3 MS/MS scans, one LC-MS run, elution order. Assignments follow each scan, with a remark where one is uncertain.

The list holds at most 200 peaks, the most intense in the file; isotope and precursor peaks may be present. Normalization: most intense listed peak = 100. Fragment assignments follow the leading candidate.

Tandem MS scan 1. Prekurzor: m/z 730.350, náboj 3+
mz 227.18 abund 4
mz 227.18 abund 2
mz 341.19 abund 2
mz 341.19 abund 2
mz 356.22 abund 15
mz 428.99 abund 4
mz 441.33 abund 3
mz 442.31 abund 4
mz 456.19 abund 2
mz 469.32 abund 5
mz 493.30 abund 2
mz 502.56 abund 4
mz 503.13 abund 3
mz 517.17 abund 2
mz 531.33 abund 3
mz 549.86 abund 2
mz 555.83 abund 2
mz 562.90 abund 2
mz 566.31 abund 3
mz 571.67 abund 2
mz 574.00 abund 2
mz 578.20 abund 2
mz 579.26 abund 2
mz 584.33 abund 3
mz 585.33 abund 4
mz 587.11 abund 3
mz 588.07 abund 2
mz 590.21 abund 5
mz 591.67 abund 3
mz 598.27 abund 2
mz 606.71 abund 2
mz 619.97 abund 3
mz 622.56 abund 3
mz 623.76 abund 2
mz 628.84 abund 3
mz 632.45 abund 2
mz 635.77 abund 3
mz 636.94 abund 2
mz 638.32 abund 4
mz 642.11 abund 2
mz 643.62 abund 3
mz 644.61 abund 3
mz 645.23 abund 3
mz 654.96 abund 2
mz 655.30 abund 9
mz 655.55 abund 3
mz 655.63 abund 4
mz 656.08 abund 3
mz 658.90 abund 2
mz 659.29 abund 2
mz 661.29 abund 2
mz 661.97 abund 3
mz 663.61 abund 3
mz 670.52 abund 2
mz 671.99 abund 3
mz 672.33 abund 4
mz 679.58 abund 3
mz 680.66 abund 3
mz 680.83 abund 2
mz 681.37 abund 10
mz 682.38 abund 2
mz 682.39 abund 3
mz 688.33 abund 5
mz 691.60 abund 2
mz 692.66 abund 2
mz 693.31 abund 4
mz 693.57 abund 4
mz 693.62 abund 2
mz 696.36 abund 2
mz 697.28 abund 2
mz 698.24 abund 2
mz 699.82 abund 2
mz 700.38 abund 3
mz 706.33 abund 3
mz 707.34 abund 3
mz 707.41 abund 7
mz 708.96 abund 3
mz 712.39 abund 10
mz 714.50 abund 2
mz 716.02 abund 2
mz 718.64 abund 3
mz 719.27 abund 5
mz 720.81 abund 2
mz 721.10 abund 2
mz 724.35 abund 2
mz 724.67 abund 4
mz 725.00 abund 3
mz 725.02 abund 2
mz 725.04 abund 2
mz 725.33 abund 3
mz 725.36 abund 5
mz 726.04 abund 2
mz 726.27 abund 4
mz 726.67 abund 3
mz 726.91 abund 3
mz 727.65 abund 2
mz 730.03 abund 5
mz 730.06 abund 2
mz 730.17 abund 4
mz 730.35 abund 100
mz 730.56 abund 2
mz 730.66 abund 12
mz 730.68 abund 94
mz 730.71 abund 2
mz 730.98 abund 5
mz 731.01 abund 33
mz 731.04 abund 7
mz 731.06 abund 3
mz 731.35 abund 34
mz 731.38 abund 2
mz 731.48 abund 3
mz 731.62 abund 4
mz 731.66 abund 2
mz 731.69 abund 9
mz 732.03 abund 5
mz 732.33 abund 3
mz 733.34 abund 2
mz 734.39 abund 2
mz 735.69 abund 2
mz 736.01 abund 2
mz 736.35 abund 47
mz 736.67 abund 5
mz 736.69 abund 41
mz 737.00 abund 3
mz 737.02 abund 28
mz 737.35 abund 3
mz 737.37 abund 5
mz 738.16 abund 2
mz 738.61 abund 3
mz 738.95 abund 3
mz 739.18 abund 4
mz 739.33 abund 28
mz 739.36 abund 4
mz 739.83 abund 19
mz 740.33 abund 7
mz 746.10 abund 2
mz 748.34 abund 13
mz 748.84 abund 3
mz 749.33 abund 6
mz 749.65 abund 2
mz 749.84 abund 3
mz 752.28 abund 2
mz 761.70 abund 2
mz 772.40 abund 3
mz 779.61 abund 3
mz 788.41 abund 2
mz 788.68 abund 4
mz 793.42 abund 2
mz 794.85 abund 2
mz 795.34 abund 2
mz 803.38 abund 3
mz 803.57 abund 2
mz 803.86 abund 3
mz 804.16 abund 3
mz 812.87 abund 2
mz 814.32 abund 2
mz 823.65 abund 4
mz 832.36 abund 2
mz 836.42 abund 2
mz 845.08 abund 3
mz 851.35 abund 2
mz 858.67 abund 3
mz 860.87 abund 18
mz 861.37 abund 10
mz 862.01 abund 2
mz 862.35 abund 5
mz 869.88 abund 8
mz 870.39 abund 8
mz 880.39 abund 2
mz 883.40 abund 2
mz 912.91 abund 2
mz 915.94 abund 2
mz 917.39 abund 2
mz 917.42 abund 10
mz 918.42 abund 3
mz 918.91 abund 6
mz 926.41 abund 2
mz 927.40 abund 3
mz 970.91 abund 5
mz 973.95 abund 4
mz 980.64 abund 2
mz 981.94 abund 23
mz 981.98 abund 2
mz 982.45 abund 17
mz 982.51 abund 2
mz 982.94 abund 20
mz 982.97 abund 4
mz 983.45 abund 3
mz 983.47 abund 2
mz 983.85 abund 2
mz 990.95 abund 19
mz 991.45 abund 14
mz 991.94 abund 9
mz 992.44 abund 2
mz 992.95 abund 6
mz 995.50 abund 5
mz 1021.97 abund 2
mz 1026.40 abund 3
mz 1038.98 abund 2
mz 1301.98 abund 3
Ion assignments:
227.18,b2
341.19,y6^2
356.22,b3
566.31,b5-18
584.33,b5
681.37,y6
682.38,y6 13C
712.39,b6
724.35,p-18^3
724.67,p-17^3
725.00,p-17^3 13C
725.33,p-17^3 13C2
730.35,p^3
730.68,p^3 13C
731.01,p^3 13C2
731.35,p^3 13C3
739.33,y13^2
739.83,y13^2 13C
740.33,y13^2 13C2
794.85,y14-17^2
860.87,y15^2
861.37,y15^2 13C
917.42,y16^2
981.94,y17^2
982.45,y17^2 13C
982.94,y17^2 13C2
983.45,y17^2 13C3
Call: LLELDQPPQDDEDPD[Dehydrated]SPKR (prob. 20%); LLELDQPPQDDEDPDS[Dehydrated]PKR (prob. 15%)
The doubt is over which residue is modified.
Observed mass: 2188.028 Da

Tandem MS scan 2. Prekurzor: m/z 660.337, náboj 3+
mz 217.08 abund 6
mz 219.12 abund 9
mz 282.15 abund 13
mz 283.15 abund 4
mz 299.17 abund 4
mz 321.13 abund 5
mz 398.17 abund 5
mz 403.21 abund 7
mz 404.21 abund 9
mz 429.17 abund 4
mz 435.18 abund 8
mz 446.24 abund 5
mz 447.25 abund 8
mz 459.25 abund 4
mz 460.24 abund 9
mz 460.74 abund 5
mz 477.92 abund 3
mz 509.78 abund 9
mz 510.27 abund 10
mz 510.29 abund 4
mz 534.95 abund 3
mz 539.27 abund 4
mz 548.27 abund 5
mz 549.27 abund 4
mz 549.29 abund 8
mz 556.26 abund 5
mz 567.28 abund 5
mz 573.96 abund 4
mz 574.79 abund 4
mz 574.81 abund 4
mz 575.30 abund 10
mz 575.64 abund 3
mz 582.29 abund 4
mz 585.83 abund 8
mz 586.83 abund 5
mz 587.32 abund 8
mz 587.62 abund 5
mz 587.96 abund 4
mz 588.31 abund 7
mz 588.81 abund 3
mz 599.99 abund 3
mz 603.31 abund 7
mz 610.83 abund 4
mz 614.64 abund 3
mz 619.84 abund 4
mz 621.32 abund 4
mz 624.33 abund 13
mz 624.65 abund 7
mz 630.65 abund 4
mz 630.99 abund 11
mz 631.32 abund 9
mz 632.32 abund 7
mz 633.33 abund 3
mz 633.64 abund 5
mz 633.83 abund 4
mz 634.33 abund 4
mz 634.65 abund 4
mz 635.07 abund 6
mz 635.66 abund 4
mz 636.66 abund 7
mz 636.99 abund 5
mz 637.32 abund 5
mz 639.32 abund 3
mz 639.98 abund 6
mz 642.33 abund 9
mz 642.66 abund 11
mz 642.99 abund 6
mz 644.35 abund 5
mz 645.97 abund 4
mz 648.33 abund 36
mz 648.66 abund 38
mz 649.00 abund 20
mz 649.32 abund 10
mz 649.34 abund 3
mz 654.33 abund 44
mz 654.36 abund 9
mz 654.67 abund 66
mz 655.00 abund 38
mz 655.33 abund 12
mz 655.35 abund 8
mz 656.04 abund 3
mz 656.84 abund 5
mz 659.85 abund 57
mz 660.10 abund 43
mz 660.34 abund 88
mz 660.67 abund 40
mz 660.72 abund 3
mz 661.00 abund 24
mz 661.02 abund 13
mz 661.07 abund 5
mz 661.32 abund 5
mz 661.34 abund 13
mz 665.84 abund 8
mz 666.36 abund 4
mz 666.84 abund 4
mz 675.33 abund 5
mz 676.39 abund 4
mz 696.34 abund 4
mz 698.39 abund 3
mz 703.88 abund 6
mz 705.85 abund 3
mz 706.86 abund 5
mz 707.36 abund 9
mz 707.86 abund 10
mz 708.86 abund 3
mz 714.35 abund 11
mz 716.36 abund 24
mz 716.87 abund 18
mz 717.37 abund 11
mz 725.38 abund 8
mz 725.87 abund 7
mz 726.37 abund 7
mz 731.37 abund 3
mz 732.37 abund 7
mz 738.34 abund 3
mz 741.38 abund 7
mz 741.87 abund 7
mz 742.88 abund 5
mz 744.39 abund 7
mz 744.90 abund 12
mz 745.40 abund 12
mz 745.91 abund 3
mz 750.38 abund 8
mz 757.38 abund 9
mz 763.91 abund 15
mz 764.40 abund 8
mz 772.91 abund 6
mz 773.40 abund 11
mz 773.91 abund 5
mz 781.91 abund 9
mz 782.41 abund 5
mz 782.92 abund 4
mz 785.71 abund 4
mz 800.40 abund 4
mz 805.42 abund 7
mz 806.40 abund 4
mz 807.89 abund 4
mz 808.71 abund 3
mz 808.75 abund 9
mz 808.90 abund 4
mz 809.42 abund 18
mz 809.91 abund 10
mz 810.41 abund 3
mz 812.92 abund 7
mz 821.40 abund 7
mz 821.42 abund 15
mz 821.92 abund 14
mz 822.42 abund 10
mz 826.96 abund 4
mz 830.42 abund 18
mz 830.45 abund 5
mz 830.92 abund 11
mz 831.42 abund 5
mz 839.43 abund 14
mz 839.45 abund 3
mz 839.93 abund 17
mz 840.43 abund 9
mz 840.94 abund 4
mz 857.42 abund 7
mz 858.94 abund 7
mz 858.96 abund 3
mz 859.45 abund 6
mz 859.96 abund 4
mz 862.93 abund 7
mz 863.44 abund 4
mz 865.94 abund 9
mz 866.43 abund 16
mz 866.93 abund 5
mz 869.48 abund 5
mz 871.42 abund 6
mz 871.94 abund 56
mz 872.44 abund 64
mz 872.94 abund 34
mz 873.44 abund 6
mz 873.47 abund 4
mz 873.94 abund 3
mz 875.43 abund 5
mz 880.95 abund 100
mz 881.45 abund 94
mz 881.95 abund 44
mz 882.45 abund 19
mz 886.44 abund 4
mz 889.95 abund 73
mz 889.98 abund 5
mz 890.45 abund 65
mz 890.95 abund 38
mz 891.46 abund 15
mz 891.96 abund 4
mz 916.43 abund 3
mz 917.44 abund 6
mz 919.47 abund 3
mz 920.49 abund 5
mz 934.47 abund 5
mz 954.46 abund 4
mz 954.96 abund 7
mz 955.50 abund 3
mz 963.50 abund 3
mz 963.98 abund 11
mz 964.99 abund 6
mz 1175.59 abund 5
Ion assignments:
217.08,TD internal
219.12,b2
299.17,y3-18
398.17,FSY internal
403.21,b7^2
435.18,b4
539.27,y9^2
548.27,b5
549.27,y5-18
567.28,y5
621.32,a6
624.33,b11-18^2
633.33,b11^2
633.83,b11^2 13C
634.33,b11^2 13C2
636.66,y16^3
649.32,b6
654.33,p-18^3
654.67,p-17^3
655.00,p-17^3 13C
655.33,p-17^3 13C2
656.84,y11-18^2
665.84,y11^2
696.34,y6-18
706.86,b12^2
707.36,y12-18^2
707.86,y12-17^2
714.35,y6
716.36,y12^2
741.38,b13-18^2
741.87,b13-17^2
750.38,b13^2
763.91,y13-18^2
764.40,y13-18^2 13C
772.91,y13^2
805.42,b7
809.42,y7-18
821.42,y14-18^2
821.92,y14-18^2 13C
822.42,y14-18^2 13C2
830.42,y14^2
830.92,y14^2 13C
831.42,y14^2 13C2
866.43,b15-18^2
871.94,y15-18^2
872.44,y15-18^2 13C
872.94,y15-18^2 13C2
873.44,y15-18^2 13C3
875.43,b15^2
880.95,y15^2
881.45,y15^2 13C
881.95,y15^2 13C2
882.45,y15^2 13C3
Call: AFTDLTRPYSLFSYST[Dehydrated]K (prob. 45%); AFTDLTRPYSLFSYS[Dehydrated]TK (prob. 25%); AFTDLTRPYSLFS[Dehydrated]YSTK (prob. 15%)
The doubt is over which residue is modified.
Observed mass: 1977.989 Da

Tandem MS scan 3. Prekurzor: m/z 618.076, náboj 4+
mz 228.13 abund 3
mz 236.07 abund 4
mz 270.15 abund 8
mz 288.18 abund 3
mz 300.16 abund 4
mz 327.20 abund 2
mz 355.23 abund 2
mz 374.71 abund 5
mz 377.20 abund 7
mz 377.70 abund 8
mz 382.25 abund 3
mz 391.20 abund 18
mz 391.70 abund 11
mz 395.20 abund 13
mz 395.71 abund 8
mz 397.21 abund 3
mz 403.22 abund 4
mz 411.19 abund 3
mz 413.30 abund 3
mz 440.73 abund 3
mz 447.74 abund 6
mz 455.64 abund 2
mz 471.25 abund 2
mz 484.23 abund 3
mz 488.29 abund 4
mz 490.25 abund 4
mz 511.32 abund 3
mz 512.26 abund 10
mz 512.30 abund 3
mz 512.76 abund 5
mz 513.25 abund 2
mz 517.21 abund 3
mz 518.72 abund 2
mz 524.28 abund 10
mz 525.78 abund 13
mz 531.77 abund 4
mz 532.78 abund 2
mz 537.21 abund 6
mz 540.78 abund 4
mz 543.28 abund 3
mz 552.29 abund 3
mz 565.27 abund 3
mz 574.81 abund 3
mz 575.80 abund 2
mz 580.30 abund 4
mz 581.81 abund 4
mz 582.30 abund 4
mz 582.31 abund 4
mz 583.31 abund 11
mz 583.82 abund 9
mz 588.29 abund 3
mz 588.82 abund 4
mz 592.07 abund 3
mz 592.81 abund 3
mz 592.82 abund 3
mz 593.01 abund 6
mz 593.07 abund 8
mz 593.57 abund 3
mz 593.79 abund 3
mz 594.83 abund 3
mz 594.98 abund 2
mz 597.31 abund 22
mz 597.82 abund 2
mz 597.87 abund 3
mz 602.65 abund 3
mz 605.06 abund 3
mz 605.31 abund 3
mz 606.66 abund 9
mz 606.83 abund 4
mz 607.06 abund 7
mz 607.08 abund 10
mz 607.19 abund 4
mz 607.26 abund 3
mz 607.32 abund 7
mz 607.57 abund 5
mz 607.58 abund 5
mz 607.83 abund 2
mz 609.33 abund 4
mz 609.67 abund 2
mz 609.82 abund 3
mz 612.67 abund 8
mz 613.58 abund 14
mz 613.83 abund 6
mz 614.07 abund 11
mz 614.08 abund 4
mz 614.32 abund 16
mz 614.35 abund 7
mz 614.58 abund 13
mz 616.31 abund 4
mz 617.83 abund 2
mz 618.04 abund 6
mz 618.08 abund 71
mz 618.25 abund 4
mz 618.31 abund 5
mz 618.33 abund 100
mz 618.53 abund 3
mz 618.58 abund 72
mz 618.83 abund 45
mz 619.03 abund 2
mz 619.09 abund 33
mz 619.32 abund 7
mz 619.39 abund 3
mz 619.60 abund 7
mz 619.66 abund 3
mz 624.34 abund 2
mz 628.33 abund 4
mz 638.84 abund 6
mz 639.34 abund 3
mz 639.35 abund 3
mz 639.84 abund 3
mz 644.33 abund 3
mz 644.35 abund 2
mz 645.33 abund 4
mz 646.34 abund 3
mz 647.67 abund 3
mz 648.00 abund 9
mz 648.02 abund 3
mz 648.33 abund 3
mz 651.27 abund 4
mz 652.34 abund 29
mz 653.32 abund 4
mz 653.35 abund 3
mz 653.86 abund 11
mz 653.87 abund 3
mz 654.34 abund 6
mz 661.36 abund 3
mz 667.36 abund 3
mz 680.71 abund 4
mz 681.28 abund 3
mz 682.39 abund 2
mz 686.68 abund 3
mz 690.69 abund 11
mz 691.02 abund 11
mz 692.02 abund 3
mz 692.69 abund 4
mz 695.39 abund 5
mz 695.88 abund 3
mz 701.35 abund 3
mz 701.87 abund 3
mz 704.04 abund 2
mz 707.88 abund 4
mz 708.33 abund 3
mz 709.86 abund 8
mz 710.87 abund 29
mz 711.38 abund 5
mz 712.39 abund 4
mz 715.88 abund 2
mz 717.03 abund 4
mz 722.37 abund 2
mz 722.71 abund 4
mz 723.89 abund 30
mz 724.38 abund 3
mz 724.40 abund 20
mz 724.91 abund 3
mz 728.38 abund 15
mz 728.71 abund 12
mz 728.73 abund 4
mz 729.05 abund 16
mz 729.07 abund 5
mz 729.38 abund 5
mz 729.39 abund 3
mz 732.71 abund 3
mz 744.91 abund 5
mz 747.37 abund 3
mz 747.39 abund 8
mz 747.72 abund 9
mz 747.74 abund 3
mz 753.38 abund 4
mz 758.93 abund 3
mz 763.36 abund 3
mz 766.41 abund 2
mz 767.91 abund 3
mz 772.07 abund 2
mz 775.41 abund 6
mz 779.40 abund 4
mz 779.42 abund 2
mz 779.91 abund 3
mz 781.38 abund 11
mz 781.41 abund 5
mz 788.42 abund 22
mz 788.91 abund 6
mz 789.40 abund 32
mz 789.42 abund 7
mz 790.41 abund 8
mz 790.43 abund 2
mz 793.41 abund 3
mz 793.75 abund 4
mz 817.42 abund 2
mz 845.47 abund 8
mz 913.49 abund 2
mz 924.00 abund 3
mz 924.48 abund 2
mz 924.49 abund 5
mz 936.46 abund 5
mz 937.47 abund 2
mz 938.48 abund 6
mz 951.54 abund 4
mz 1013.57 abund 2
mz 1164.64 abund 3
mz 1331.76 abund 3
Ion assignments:
228.13,IN internal
270.15,b2-17
382.25,b3-18
391.20,b6^2
391.70,b6^2 13C
395.20,y6^2
447.74,b7^2
512.26,b8^2
512.76,b8^2 13C
524.28,y4
531.77,b9-18^2
540.78,b9^2
543.28,K[Carbamidomethyl]LED internal
582.30,y9^2
592.81,y19^4
597.31,b10^2
597.82,b10^2 13C
606.66,b15^3
609.33,y15^3
609.67,y15^3 13C
613.58,p-18^4
613.83,p-17^4
614.08,p-17^4 13C
618.08,p^4
618.33,p^4 13C
618.58,p^4 13C2
618.83,p^4 13C3
638.84,y10^2
639.34,y10^2 13C
639.84,y10^2 13C2
644.33,b5
647.67,y16^3
652.34,y5
653.35,y5 13C
653.86,b11^2
690.69,y17^3
691.02,y17^3 13C
695.39,y11^2
701.87,b12-18^2
710.87,b12^2
711.38,b12^2 13C
723.89,y12^2
724.40,y12^2 13C
724.91,y12^2 13C2
728.38,y18^3
728.71,y18^3 13C
729.05,y18^3 13C2
729.39,y18^3 13C3
732.71,b18^3
763.36,b6-18
779.40,y13-18^2
779.91,y13-18^2 13C
781.38,b6
788.42,y13^2
788.91,y13^2 13C
789.40,y6
789.42,y13^2 13C2
790.41,y6 13C
913.49,y15^2
936.46,y7
937.47,y7 13C
Call: TK[Carbamidomethyl]LEDHLEGIINIFHQYSVR (prob. 40%); [Carbamidomethyl]-TKLEDHLEGIINIFHQYSVR (prob. 20%)
The doubt is over which residue is modified.
Observed mass: 2468.275 Da

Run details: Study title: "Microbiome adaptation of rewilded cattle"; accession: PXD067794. Biological source: Bos taurus. Recorded for this sample: material: feces; setting: rewilded free-ranging herd, forest and coastal foraging; extract: microbial cell protein, in-gel tryptic digest. The digest was prepared with trypsin. Mass spectrometer: timsTOF Pro.